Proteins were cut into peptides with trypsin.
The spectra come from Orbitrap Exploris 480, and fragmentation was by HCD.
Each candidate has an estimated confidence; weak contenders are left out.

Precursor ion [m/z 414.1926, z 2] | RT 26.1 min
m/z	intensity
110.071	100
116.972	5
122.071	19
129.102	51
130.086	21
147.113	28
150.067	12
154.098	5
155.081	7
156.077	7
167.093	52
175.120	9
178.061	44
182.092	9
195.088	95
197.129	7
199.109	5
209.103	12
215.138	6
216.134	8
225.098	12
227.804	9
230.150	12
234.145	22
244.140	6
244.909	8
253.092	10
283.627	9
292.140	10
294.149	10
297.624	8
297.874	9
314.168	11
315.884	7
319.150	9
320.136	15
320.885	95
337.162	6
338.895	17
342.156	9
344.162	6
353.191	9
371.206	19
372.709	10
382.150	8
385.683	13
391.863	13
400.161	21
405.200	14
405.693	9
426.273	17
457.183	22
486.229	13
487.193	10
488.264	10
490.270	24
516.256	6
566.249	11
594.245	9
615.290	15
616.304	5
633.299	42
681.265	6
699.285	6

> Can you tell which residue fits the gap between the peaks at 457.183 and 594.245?
The residue matching the gap of 137.062 is histidine (H), residue mass 137.059.

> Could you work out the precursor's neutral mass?
The calculation (m/z − 1.00728) × 2 returns 826.371 Da.

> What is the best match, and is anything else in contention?
GHFDHSK (confident, 99%)

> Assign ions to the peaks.
imm(H) = 110.071; y1-H2O = 129.102; y1-NH3 = 130.086; y1 = 147.113; a2 = 167.093; b2 = 195.088; y2-H2O = 216.134; internal-HS = 225.098; y2 = 234.145; internal-DH = 253.092; b5^2 = 297.624; b3 = 342.156; y3-H2O = 353.191; y3 = 371.206; y6^2 = 385.683; internal-HFD = 400.161; b4 = 457.183; y4 = 486.229; internal-FDHS = 487.193; a5 = 566.249; b5 = 594.245; y5-H2O = 615.290; y5 = 633.299

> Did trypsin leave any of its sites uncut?
No missed cleavages.

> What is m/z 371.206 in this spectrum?
m/z 371.206 is identified as y3, representing the last 3 residues (HSK), charge 1+.

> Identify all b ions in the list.
b2, b3, b4 and b5.

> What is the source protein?
Surfeit locus protein 1 (Surf1, P09925), residues 131 to 137.